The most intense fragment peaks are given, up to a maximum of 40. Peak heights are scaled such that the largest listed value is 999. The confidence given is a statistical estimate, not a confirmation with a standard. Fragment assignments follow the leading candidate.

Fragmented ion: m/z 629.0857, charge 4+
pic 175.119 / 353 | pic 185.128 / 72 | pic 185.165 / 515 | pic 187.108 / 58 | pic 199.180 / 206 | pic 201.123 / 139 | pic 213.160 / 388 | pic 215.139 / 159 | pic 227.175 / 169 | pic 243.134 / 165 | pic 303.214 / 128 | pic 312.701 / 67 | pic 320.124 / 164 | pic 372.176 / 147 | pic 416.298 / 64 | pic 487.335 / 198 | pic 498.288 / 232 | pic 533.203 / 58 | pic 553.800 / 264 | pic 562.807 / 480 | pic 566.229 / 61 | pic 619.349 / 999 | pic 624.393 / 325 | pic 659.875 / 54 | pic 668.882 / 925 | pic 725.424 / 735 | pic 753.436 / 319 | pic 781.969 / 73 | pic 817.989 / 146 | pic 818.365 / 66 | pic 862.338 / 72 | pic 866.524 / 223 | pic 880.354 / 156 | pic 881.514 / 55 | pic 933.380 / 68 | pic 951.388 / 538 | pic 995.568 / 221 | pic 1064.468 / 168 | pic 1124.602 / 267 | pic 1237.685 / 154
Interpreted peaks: {"y10^2": 619.349, "y11^2": 668.882, "y12^2": 725.424, "b10": 951.388, "LV-CO internal": 185.165, "y9^2": 562.807, "LV internal": 213.160, "y1": 175.119, "y5": 624.393, "y6": 753.436, "y9": 1124.602, "y9-H2O^2": 553.800, "y8^2": 498.288, "y7": 866.524, "y8": 995.568, "IL-CO internal": 199.180, "y4": 487.335, "IL internal": 227.175, "b11": 1064.468, "LE internal": 243.134, "b3": 320.124, "LE-CO internal": 215.139, "b9": 880.354, "y10": 1237.685, "LEE internal": 372.176, "y2": 303.214, "y13^2": 781.969, "AI internal": 185.128, "b9-H2O": 862.338, "b10-H2O": 933.380, "y5^2": 312.701, "y3": 416.298, "b5": 566.229, "y16^2": 881.514, "y11-H2O^2": 659.875}
Interpretation: N[Deamidated]GFVM[Oxidation]GEGAAILVLEELEHALKR
Conf.: 98%
Monoisotopic mass: 2512.2996 Da | Error: +5.6 ppm | Matched intensity: 95% | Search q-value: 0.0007 | Observed mass: 2512.314 Da | Order not fixed by the main ion series: N1-F3, V4-M5, G6-E7, G8-A9

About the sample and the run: Conditions of this sample: organism: SEM1b microbial consortium (Ruminiclostridium thermocellum, Coprothermobacter proteolyticus, Methanothermobacter thermautotrophicus and others); material: cells from culture; medium: spruce cellulose medium; time: 23 h. Enzymatic digestion was performed using trypsin. Spectra were recorded on Q Exactive using HCD fragmentation.